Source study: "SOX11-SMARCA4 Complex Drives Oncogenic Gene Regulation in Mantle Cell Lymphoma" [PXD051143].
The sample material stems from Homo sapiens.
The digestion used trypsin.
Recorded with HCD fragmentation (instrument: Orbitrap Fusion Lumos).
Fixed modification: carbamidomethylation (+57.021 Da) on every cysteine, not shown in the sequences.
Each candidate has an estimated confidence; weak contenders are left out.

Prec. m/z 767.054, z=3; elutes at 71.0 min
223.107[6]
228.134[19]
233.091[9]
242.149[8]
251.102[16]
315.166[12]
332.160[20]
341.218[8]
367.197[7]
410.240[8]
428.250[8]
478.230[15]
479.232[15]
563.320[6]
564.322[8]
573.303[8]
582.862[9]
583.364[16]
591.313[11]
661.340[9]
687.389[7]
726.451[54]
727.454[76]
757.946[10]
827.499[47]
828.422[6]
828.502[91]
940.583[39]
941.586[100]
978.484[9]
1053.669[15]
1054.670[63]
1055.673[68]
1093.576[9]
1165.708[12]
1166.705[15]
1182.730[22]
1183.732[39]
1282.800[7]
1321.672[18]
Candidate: KHPNEICVPMSVEFEELLK (possible)
Precursor neutral mass: 2298.140 Da
Peaks accounted for:
  661.340 y11++
  978.484 b8
  1093.576 y9
  1321.672 y11
Further peaks fit a co-eluting peptide: YSVQLLTPANLLAK, charge 2, m/z 765.95; its peaks: b2 251.102, b4 478.230, b5 591.313, y7 726.451, y8 827.499, y9 940.583, y10 1053.669